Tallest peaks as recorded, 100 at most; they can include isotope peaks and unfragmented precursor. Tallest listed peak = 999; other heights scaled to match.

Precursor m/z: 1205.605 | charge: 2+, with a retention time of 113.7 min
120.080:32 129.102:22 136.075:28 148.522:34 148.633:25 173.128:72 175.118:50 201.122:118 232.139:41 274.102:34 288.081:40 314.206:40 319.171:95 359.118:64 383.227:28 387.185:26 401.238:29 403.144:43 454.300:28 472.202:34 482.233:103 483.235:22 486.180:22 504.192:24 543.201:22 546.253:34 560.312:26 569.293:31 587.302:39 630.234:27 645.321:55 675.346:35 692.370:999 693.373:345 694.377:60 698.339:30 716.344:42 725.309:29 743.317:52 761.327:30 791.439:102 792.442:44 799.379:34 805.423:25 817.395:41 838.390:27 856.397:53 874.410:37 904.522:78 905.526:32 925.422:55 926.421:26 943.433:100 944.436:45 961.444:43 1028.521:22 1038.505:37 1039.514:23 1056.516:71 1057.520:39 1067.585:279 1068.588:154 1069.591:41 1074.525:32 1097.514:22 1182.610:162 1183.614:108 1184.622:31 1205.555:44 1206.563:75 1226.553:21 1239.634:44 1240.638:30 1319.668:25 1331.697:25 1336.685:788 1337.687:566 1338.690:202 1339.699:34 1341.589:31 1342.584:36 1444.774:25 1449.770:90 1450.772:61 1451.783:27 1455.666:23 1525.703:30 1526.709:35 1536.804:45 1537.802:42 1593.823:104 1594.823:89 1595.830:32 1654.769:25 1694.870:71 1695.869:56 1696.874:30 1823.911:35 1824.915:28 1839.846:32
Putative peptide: SLLSGEETGSLPGN[Deamidated]YLVPIYSGR
Conf.: 0.99
Modified residues: deamidation on N14
Formula: C107H168N26O37
Calculated mass: 2409.2064 Da
Matched intensity: 85%
Cleavages seen: 19 of 22
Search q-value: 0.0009
Species: Mus musculus
Neutral mass: 2409.195 Da
Residues the ladder does not order: S1-L2, G5-E6, P18-I19
What each peak is: [(136.08, "Imm-Y"), (173.13, "a2"), (175.12, "y1"), (201.12, "b2"), (232.14, "y2"), (274.10, "int(SGE)"), (314.21, "b3"), (319.17, "y3"), (383.23, "b4-H2O"), (387.19, "int(LSGE)"), (401.24, "b4"), (403.14, "int(SGEE)"), (482.23, "y4"), (483.24, "y4 M+1"), (546.25, "int(PGN[Deamidated]YL)"), (569.29, "b6-H2O"), (587.30, "b6"), (645.32, "int(PGN[Deamidated]YLV)"), (675.35, "y6-NH3"), (692.37, "y6"), (693.37, "y6 M+1"), (694.38, "y6 M+2"), (698.34, "b7-H2O"), (716.34, "b7"), (791.44, "y7"), (792.44, "y7 M+1"), (799.38, "b8-H2O"), (817.40, "b8"), (856.40, "b9-H2O"), (874.41, "b9"), (904.52, "y8"), (905.53, "y8 M+1"), (943.43, "b10-H2O"), (944.44, "b10-H2O M+1"), (961.44, "b10"), (1056.52, "b11-H2O"), (1057.52, "b11-H2O M+1"), (1067.59, "y9"), (1068.59, "y9 M+1"), (1069.59, "y9 M+2"), (1074.53, "b11"), (1182.61, "y10"), (1183.61, "y10 M+1"), (1184.62, "y10 M+2"), (1239.63, "y11"), (1240.64, "y11 M+1"), (1319.67, "y12-NH3"), (1336.69, "y12"), (1337.69, "y12 M+1"), (1338.69, "y12 M+2"), (1339.70, "y12 M+3"), (1449.77, "y13"), (1450.77, "y13 M+1"), (1451.78, "y13 M+2"), (1536.80, "y14"), (1537.80, "y14 M+1"), (1593.82, "y15"), (1594.82, "y15 M+1"), (1595.83, "y15 M+2"), (1694.87, "y16"), (1695.87, "y16 M+1"), (1696.87, "y16 M+2"), (1823.91, "y17"), (1824.92, "y17 M+1")]

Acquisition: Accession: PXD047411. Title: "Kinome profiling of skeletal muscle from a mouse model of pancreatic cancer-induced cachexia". Organism: Mus musculus. Recorded for this sample: strain: C57BL/6J; material: quadriceps muscle; extract: multiplexed kinase inhibitor bead enrichment. For digestion, trypsin was used. The peptide ions were fragmented by HCD; the mass spectrometer was Q Exactive HF.